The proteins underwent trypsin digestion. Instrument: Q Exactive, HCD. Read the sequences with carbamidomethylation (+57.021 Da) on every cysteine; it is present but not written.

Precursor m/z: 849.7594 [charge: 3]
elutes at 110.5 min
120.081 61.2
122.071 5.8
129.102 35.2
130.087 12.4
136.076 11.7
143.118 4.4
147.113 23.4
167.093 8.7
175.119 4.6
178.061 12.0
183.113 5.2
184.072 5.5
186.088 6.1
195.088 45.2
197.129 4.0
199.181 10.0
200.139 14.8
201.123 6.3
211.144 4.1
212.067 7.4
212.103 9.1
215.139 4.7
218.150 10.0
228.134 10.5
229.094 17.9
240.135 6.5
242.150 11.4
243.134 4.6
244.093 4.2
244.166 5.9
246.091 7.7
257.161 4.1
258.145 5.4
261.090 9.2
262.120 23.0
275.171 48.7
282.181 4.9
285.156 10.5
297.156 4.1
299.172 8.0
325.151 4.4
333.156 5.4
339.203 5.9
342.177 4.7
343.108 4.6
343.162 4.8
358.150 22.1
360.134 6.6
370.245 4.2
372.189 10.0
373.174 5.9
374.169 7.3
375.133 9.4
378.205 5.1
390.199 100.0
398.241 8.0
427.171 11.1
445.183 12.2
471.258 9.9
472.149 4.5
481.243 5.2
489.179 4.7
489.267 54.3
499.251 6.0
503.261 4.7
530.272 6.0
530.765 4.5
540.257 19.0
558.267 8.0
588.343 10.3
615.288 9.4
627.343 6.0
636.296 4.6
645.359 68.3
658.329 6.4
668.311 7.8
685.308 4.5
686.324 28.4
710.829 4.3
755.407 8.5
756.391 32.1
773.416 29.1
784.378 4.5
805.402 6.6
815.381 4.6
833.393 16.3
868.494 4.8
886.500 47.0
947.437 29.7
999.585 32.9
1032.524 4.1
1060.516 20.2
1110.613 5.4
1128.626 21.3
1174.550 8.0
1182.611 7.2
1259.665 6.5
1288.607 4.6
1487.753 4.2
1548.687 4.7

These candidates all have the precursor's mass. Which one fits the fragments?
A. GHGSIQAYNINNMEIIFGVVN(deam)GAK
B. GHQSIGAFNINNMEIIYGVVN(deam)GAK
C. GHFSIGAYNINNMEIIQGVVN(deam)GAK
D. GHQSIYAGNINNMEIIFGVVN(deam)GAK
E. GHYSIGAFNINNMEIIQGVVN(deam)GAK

E, sequence GHYSIGAFNINNMEIIQGVVN(deam)GAK. The b and y ion matches total 8 for A, 8 for B, 21 for C, 9 for D and 24 for E.

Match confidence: 0.99
Peak annotations:
120.08	Imm-F
129.10	y1-H2O
130.09	y1-NH3
136.08	Imm-Y
147.11	y1
167.09	a2
186.09	internal-QG
195.09	b2
200.14	y2-H2O
201.12	y2-NH3
215.14	internal-EI-CO
218.15	y2
228.13	internal-NI
229.09	internal-NN
242.15	internal-IQ
243.13	internal-EI
244.09	internal-N(deam)GA
246.09	internal-NM
257.16	y3-H2O
258.15	y3-NH3
261.09	internal-ME
262.12	internal-FN
275.17	y3
285.16	internal-QGV
299.17	internal-IQG
333.16	internal-AFN
342.18	internal-NIN
343.16	internal-VN(deam)GA
358.15	b3
360.13	internal-NNM
372.19	y4-H2O
373.17	y4-NH3
375.13	internal-NME
390.20	y4
398.24	internal-IQGV
427.17	b4-H2O
445.18	b4
489.18	internal-NNME
489.27	y5
530.27	a5
530.77	b10++
540.26	b5-H2O
558.27	b5
615.29	b6
636.30	b12-NH3++
645.36	y7
658.33	a7
668.31	b7-H2O
686.32	b7
756.39	y8-NH3
773.42	y8
805.40	a8
815.38	b8-H2O
833.39	b8
886.50	y9
947.44	b9
999.59	y10
1032.52	a10
1060.52	b10
1110.61	y11-H2O
1128.63	y11
1259.67	y12
1288.61	b12
1487.75	y14
1548.69	b14